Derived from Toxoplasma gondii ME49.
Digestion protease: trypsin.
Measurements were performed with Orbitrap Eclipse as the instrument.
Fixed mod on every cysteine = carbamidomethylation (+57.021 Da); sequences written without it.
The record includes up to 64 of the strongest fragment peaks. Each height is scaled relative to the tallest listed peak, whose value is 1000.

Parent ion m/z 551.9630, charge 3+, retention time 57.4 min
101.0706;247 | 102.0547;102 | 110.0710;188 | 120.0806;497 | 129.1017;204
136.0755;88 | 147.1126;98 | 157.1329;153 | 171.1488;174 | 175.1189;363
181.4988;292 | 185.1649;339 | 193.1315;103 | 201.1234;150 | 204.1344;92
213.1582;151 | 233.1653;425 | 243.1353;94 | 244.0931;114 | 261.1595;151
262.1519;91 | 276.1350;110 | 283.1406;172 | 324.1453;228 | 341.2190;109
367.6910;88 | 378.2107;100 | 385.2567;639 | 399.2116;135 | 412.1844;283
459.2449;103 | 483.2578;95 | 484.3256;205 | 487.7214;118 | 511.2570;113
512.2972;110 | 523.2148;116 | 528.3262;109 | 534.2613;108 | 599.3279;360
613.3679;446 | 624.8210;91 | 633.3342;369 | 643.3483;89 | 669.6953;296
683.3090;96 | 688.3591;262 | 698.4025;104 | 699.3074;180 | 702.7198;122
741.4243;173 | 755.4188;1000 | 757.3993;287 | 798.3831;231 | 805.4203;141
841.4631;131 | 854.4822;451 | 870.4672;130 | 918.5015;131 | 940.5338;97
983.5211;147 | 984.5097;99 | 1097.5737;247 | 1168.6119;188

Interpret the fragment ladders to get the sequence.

The precursor has m/z 551.9630 and charge 3+, which gives a neutral mass of 1652.867 Da.

y ladder from the C-terminus, baseline water + proton = 19.018:
y1 175.1189: +156.1011 = R
y2 262.1519: +87.0330 = S
y3 399.2116: +137.0597 = H
y4 512.2972: +113.0856 = L/I
y5 599.3279: +87.0307 = S
y6 698.4025: +99.0746 = V
y7 755.4188: +57.0163 = G
y8 854.4822: +99.0634 = V
y9 983.5211: +129.0389 = E
y10 1097.5737: +114.0526 = N
y11 1168.6119: +71.0382 = A
Mass difference, last y ion to MH+: 485.26 = a stretch of undetermined residues

From these steps alone: {485.26}ANEVGVSLHSR. I and L are not distinguished.

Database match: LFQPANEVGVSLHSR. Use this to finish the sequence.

Gap 485.26 -> LFQP (485.264)
Its calculated mass is 1652.863 Da, and the precursor gives 1652.867.

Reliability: 99%
Interpreted peaks: y7 755.4188, immonium F 120.0806, y8 854.4822, a2 233.1653, y12^2 633.3342, y1 175.1189, y5 599.3279, PANE internal 412.1844, b13-17^2 688.3591, immonium Q 101.0706, y10 1097.5737, y11 1168.6119, immonium H 110.0710, PAN internal 283.1406, b2 261.1595, SL internal 201.1234, y9 983.5211, y3 399.2116, NE internal 244.0931, y4 512.2972, FQ internal 276.1350, y6 698.4025, immonium E 102.0547, y7^2 378.2107, y9-18^2 483.2578, y12-17^2 624.8210, y2 262.1519
Probably mixed in: LVQSQLNEQEVPLR (3+), giving b3 341.2190, y3 385.2567, y4 484.3256, y5 613.3679, y6 741.4243, y7 870.4672, y8 984.5097